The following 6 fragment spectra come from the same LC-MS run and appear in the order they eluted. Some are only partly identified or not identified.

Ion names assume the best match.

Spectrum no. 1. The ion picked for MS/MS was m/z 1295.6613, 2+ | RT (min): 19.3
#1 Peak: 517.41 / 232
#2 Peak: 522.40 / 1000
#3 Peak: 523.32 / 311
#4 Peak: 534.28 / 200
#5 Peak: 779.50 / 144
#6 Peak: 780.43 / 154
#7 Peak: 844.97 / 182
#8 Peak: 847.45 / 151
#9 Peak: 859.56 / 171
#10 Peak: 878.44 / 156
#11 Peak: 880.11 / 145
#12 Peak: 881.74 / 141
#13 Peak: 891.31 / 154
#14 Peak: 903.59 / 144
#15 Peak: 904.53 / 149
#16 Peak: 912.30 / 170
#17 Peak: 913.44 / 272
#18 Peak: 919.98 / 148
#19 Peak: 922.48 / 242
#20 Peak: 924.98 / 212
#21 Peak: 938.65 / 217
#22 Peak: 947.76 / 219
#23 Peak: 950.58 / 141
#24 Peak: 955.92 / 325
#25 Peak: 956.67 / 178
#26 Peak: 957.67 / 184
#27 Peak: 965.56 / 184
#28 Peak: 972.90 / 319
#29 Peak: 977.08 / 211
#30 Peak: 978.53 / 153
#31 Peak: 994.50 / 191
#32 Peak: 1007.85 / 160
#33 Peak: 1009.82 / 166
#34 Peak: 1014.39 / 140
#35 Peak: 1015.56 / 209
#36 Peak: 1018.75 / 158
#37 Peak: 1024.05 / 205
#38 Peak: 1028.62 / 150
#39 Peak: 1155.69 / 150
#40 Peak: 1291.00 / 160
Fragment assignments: nothing assigned
Putative IDs: no reliable match
Neutral mass: 2589.308 Da

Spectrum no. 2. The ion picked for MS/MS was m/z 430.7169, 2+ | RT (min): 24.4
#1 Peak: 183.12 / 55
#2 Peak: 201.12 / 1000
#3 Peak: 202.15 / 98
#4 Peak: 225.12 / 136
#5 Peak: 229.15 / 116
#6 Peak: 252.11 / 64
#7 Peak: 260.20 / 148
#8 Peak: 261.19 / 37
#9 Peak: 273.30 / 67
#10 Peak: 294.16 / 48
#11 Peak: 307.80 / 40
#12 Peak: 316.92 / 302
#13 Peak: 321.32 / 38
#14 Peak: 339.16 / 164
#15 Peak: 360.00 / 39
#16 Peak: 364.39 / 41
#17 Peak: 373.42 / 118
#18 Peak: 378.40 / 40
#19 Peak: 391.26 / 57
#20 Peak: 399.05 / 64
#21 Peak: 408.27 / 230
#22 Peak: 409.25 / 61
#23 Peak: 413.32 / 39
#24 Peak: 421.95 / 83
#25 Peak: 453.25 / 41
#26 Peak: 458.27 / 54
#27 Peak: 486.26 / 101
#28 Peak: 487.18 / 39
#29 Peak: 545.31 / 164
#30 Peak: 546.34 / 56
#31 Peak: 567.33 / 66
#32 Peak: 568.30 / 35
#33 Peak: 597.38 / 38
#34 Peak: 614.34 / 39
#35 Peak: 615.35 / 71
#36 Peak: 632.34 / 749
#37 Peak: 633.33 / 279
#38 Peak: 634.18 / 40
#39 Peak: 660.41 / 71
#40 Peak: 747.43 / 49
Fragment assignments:
m/z 294.16: y2 +FK
m/z 408.27: y3 +N
m/z 545.31: y4 +H
m/z 273.30: y4++
m/z 632.34: y5 +S
m/z 316.92: y5++
m/z 373.42: y6++ +L
m/z 229.15: b2 +DL
m/z 453.25: b4 +SH
m/z 567.33: b5 +N
m/z 391.26: y3-NH3
m/z 614.34: y5-H2O
m/z 615.35: y5-NH3
m/z 201.12: a2
m/z 421.95: precursor-H2O++
m/z 409.25: y3 iso1
m/z 546.34: y4 iso1
m/z 633.33: y5 iso1
Putative IDs:
* DLSHNFK (0.90)
Cleavages seen: 5 of 6 | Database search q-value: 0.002 | Neutral mass: 859.419 Da

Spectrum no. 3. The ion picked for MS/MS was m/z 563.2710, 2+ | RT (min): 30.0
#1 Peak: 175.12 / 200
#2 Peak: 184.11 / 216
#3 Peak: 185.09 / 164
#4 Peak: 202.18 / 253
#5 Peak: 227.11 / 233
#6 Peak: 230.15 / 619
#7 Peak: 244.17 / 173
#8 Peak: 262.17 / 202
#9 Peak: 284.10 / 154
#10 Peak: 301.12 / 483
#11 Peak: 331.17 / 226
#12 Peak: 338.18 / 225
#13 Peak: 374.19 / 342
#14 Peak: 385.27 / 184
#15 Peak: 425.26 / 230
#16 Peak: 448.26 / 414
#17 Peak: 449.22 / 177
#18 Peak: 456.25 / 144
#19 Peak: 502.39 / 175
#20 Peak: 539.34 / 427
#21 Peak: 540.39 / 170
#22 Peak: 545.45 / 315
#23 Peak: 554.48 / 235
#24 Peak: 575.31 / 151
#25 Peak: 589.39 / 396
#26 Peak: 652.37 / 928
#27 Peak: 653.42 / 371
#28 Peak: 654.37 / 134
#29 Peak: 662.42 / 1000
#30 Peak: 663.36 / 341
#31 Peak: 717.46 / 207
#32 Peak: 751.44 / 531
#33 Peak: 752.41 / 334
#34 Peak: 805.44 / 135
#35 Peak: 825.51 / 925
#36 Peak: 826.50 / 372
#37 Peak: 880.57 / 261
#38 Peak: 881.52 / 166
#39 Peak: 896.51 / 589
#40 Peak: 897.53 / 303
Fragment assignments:
m/z 175.12: y1 +R
m/z 448.26: y4 +AMA
m/z 662.42: y6 +TI
m/z 825.51: y7 +Y
m/z 896.51: y8 +A
m/z 230.15: b2 +ND
m/z 301.12: b3 +A
m/z 880.57: b8
m/z 284.10: b3-NH3
m/z 202.18: a2
m/z 554.48: precursor-H2O++
m/z 663.36: y6 iso1
m/z 826.50: y7 iso1
m/z 881.52: b8 iso1
m/z 897.53: y8 iso1
Putative IDs:
* NDAYTIAMAR (0.90)
Cleavages seen: 6 of 9 | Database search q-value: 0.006 | Neutral mass: 1124.527 Da

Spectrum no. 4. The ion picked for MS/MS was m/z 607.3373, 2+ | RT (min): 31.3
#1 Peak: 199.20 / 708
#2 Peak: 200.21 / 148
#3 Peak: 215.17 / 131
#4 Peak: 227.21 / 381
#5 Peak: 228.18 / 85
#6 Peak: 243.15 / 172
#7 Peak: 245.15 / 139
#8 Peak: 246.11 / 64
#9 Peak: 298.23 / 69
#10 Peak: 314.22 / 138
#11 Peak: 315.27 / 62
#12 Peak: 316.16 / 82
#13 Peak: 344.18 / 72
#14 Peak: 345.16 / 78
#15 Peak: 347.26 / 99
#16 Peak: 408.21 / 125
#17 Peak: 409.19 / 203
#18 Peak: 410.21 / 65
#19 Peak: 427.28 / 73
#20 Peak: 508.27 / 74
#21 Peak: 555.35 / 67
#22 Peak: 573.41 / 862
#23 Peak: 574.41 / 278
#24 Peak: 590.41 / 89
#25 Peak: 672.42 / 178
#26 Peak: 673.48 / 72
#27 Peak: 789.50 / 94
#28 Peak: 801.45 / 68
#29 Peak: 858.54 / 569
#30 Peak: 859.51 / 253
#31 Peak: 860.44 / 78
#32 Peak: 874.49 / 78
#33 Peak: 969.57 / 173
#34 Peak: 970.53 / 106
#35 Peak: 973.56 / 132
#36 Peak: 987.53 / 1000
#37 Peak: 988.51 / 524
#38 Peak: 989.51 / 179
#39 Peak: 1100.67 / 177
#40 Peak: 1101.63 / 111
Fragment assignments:
m/z 347.26: y3 +SLK
m/z 573.41: y5 +PE
m/z 672.42: y6 +V
m/z 801.45: y7 +E
m/z 858.54: y8 +G
m/z 987.53: y9 +E
m/z 1100.67: y10 +L
m/z 227.21: b2 +IL
m/z 243.15: y2-NH3
m/z 555.35: y5-H2O
m/z 969.57: y9-H2O
m/z 199.20: a2
m/z 574.41: y5 iso1
m/z 673.48: y6 iso1
m/z 859.51: y8 iso1
m/z 988.51: y9 iso1
m/z 1101.63: y10 iso1
Putative IDs:
* ILEGEVPESLK (0.99)
Cleavages seen: 7 of 10 | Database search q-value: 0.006 | Neutral mass: 1212.660 Da

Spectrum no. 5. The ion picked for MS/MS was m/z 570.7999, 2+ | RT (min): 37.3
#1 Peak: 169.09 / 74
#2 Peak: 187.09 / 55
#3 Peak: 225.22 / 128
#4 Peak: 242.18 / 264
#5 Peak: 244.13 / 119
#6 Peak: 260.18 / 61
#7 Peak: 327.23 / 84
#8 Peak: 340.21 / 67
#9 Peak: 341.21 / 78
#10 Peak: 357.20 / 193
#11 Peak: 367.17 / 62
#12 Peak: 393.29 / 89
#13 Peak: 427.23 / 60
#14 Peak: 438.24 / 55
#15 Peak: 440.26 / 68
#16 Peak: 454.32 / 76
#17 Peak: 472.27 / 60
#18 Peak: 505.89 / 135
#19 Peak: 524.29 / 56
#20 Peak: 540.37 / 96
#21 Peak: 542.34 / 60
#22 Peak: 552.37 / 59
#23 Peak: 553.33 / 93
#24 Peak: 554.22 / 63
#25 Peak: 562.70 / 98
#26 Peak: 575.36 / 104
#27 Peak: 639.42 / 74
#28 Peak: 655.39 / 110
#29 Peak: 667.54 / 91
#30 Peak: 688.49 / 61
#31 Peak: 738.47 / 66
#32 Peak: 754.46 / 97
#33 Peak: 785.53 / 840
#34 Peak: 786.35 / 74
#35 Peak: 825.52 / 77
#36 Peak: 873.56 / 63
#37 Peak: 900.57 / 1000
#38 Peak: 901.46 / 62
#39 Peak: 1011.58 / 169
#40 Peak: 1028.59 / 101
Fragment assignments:
m/z 260.18: y2 +IK
m/z 667.54: y5 +FFI
m/z 738.47: y6 +A
m/z 825.52: y7 +S
m/z 1011.58: y9 +GE
m/z 187.09: b2 +EG
m/z 242.18: y2-H2O
m/z 169.09: b2-H2O
m/z 562.70: precursor-NH3++
Putative IDs:
* EGESAFFIIK (0.90)
Cleavages seen: 6 of 9 | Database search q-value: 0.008 | Neutral mass: 1139.585 Da

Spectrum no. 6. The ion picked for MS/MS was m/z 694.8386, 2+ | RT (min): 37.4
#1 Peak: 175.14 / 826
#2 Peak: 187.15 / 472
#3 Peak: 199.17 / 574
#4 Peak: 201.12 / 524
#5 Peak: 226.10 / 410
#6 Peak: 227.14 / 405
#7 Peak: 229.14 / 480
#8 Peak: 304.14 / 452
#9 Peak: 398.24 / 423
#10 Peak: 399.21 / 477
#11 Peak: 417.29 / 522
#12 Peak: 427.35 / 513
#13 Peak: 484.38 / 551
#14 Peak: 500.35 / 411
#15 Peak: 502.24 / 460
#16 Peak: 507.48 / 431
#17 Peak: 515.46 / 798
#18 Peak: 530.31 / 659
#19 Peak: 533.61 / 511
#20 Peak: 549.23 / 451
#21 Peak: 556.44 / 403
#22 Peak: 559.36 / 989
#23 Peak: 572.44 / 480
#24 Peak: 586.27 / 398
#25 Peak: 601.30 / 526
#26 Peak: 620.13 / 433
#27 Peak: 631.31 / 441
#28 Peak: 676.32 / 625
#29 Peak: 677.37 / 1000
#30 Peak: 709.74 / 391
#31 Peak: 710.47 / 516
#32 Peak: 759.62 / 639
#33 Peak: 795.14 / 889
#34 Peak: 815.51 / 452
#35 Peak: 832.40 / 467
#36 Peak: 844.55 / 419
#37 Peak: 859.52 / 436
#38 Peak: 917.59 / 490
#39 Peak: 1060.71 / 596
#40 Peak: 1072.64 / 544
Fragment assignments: nothing assigned
Putative IDs: unknown
Neutral mass: 1387.663 Da

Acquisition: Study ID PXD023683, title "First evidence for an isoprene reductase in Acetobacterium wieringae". The proteins were cleaved with trypsin. Recorded with HCD fragmentation (instrument: Orbitrap Fusion Lumos). Fragment m/z values are accurate only to about 0.5.